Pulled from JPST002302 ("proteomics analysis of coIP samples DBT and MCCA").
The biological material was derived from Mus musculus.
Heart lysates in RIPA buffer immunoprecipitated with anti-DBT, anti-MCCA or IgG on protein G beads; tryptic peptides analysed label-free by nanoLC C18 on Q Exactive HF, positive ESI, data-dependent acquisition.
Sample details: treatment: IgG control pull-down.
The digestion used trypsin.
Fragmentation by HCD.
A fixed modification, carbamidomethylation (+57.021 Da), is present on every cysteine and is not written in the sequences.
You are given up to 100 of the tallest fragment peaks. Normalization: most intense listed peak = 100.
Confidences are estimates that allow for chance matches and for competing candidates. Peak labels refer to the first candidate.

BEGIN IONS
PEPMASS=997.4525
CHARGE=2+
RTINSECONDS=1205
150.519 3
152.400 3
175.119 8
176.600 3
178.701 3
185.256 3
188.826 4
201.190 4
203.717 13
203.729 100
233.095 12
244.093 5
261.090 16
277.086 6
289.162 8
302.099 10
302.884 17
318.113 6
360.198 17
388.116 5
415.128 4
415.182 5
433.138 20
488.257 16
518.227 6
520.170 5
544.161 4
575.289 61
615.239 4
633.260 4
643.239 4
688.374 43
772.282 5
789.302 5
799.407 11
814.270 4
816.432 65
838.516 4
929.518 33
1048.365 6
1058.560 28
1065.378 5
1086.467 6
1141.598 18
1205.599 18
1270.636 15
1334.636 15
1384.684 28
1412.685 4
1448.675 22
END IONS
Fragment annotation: {"y1": 175.119, "a2": 233.095, "internal NE": 244.093, "b2": 261.090, "internal EM[Oxidation]": 277.086, "y2": 289.162, "internal EGD": 302.099, "b3": 318.113, "y3": 360.198, "b4-H2O": 415.128, "internal EGDL": 415.182, "b4": 433.138, "y4": 488.257, "internal M[Oxidation]EIQ": 518.227, "internal NEM[Oxidation]E": 520.170, "y5": 575.289, "b6-NH3": 643.239, "y6": 688.374, "b7-NH3": 772.282, "b7": 789.302, "y7-NH3": 799.407, "y7": 816.432, "y8": 929.518, "b9-NH3": 1048.365, "y9": 1058.560, "b9": 1065.378, "y10-CH4SO": 1141.598, "y10": 1205.599, "y11-CH4SO": 1270.636, "y11": 1334.636, "y12-CH4SO": 1384.684, "y12": 1448.675}
Top candidate: MEGDLNEM[Oxidation]EIQLSQANR - 99%
Modifications: oxidation on M8
Molecular formula: C79H132N24O32S2
Calculated monoisotopic mass: 1992.8881 Da
Intensity explained: 73%
Bonds covered: 15 of 16
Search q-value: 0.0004
Observed mass: 1992.890 Da
Order not fixed by the main ion series: M1-E2